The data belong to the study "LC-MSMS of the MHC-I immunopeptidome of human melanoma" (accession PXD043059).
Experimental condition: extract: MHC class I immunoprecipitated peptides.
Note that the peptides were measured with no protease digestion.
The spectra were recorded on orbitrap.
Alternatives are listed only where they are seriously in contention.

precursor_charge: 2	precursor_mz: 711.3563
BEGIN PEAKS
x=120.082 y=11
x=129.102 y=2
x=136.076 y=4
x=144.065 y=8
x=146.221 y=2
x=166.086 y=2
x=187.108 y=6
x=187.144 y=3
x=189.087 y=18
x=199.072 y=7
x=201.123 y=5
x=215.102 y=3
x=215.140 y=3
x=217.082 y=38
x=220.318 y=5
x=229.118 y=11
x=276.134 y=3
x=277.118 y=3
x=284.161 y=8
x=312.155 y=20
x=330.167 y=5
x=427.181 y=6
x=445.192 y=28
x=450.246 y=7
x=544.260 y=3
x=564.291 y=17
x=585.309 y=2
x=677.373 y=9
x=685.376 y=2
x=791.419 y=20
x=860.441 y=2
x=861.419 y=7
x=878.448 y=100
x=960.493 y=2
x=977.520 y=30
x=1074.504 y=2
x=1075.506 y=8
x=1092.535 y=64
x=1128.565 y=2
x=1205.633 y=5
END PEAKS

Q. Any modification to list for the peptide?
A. No, nothing to report.

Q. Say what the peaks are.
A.
166.086  y1 +F
450.246  y3 +RQ
564.291  y4 +N
677.373  y5 +L
791.419  y6 +N
878.448  y7 +S
977.520  y8 +V
1092.535  y9 +D
1205.633  y10 +I
217.082  b2 +DT
330.167  b3 +I
445.192  b4 +D
544.260  b5 +V
1128.565  b10
276.134  y2-H2O
277.118  y2-NH3
860.441  y7-H2O
861.419  y7-NH3
960.493  y8-NH3
1075.506  y9-NH3
199.072  b2-H2O
312.155  b3-H2O
427.181  b4-H2O
189.087  a2
187.108  internal-VS
187.144  internal-TI-CO
201.123  internal-ID-CO
215.102  internal-DV
215.140  internal-TI
229.118  internal-ID
120.082  Imm-F

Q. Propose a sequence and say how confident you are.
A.
1) DTIDVSNLNRQF, probability 0.99

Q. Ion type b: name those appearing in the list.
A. b2, b3, b4, b5 and b10.